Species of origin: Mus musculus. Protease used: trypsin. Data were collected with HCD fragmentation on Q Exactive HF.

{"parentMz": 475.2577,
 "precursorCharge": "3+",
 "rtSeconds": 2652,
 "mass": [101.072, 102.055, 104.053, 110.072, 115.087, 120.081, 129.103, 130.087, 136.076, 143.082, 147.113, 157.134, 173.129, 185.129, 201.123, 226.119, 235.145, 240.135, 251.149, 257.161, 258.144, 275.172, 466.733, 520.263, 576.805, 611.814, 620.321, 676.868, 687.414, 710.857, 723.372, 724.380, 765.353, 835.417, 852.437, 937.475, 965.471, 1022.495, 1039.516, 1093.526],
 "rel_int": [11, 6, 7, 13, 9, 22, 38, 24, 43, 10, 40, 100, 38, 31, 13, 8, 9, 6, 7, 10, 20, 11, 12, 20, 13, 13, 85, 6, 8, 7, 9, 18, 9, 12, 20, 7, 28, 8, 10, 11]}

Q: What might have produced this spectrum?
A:
1. ALSITSRGSFEQK | very strong

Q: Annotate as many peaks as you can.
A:
y1: 147.113
y2: 275.172
y9: 1039.516
y9^2: 520.263
y10^2: 576.805
y11^2: 620.321
y12^2: 676.868
b2: 185.129
y1-18: 129.103
y1-17: 130.087
y2-18: 257.161
y2-17: 258.144
y9-17: 1022.495
y11-17^2: 611.814
a2: 157.134
int. LS-28: 173.129
int. LS: 201.123
Q immonium: 101.072
E immonium: 102.055
F immonium: 120.081

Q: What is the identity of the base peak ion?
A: What appears at m/z 157.134 is a2, namely the first 2 residues (AL), charge 1+, minus CO.

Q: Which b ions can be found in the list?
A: b2.

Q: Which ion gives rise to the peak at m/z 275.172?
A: Assignment for m/z 275.172: y2, i.e. the last 2 residues (QK), charge 1+.